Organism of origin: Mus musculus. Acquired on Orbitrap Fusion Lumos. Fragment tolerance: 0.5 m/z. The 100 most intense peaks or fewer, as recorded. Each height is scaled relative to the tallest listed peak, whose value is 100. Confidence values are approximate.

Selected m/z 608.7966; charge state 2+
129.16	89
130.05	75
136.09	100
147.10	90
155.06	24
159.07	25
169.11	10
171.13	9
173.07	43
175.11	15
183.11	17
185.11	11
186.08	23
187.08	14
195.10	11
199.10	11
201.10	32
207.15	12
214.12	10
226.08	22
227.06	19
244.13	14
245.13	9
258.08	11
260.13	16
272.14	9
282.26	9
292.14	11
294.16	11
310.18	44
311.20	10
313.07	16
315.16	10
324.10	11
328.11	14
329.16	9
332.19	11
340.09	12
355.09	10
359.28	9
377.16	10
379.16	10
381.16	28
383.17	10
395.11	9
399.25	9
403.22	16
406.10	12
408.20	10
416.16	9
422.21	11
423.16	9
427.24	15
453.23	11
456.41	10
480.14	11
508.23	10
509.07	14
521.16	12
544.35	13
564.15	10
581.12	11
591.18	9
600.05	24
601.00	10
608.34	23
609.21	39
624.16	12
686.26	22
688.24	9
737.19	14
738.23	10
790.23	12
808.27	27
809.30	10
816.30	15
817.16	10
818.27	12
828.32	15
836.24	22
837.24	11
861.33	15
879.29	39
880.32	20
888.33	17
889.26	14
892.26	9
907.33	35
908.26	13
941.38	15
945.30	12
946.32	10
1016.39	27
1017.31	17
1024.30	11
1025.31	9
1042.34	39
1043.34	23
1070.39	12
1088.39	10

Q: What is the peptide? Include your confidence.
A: EAKLSSSSVT(ph)K [good, 95%]

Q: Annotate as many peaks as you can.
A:
147.10  y1
328.11  y2
427.24  y3
688.24  y6
888.33  y8
1016.39  y9
201.10  b2
1070.39  b10
129.16  y1-H2O
416.16  y4-H3PO4
183.11  b2-H2O
173.07  a2
600.05  prec-H2O^2+
1017.31  y9 isotope

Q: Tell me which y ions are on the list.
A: y1, y2, y3, y6, y8 and y9.

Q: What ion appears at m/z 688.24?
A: m/z 688.24 is labelled y6, which refers to the last 6 residues (SSSVTK), charge 1+.

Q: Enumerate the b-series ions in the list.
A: b2 and b10.